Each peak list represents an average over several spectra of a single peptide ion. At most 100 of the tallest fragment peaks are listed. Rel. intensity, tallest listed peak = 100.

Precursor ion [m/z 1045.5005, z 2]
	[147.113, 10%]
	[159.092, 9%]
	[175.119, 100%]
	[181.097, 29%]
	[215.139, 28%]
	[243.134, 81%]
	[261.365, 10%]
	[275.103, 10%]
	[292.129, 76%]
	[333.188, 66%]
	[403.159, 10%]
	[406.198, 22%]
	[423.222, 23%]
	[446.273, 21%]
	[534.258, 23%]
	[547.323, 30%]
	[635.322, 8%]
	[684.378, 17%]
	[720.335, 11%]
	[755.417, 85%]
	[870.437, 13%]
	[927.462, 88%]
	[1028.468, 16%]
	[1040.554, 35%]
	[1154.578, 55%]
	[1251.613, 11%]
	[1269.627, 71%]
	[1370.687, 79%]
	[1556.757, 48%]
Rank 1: LEYQWTN(+0.98)NIGDAHTIGTR
Conf.: good, 85%
Could also be: LEYQWTNN(+0.98)IGDAHTIGTR [speculative, 10%]
The doubt is over which residue is modified.
Modified residues: deamidation on N7
Theoretical neutral mass: 2088.9865 Da
Bonds covered: 15 of 17
Source protein: Outer membrane protein A (ompA, P0A910)
Protein positions: 160-177
Taxon: Escherichia coli
Residues the ladder does not order: L1-E2, G16-T17
Marked peaks (best match): y1 = 175.119 | y3 = 333.188 | y4 = 446.273 | y5 = 547.323 | y6 = 684.378 | y7 = 755.417 | y8 = 870.437 | y9 = 927.462 | y10 = 1040.554 | y11 = 1154.578 | y12 = 1269.627 | y12++ = 635.322 | y13 = 1370.687 | y14 = 1556.757 | b2 = 243.134 | b3 = 406.198 | b4 = 534.258 | b5 = 720.335 | y12-H2O = 1251.613 | a2 = 215.139 | YQ internal = 292.129 | WTN(+0.98) internal = 403.159 | imm(W) = 159.092

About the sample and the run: The biological source of the sample is Escherichia coli. Fragmentation technique: HCD.